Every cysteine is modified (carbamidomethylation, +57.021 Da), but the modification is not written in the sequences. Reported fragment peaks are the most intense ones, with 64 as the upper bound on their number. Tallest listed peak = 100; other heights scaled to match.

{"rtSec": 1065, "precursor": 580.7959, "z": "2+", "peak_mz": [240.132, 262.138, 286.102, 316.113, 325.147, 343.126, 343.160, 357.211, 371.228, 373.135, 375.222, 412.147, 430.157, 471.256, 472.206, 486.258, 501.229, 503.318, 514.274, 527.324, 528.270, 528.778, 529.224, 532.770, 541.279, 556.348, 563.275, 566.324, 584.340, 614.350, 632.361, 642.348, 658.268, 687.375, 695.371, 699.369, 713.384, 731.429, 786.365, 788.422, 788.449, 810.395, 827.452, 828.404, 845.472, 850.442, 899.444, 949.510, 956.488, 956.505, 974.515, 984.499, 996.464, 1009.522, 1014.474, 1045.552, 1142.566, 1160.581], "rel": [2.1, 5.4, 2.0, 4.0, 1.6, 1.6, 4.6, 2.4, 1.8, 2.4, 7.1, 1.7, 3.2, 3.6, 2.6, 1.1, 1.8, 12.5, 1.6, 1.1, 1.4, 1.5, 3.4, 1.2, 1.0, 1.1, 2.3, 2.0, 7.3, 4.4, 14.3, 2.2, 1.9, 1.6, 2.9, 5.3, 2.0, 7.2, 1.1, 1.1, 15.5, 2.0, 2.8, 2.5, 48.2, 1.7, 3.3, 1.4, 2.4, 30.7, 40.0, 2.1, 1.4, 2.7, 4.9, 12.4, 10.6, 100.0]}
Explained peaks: 262.138 -> y2, 375.222 -> y3, 503.318 -> y4, 632.361 -> y5, 731.429 -> y6, 788.449 -> y7, 845.472 -> y8, 974.515 -> y9, 1045.552 -> y10, 316.113 -> b3, 373.135 -> b4, 430.157 -> b5, 529.224 -> b6, 658.268 -> b7, 786.365 -> b8, 899.444 -> b9, 1014.474 -> b10, 357.211 -> y3-H2O, 614.350 -> y5-H2O, 956.505 -> y9-H2O, 514.274 -> y10-H2O 2+, 412.147 -> b5-H2O, 996.464 -> b10-H2O, 501.229 -> a6, 1160.581 -> prec, 343.160 -> internal-EGGV, 371.228 -> internal-EKL, 486.258 -> internal-EKLD
Best hit: DAEGGVEKLDK (99%)
Modifications: none; Formula: C48H81N13O20; Matched intensity: 82%; Bond coverage: 10 of 10; Species: Caulobacter vibrioides; Measured neutral mass: 1159.577 Da; Order not fixed by the main ion series: none

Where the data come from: Sample origin: Caulobacter vibrioides NA1000. Recorded for this sample: strain: NA1000; material: whole cells. Digestion: trypsin. The instrument used was timsTOF Pro.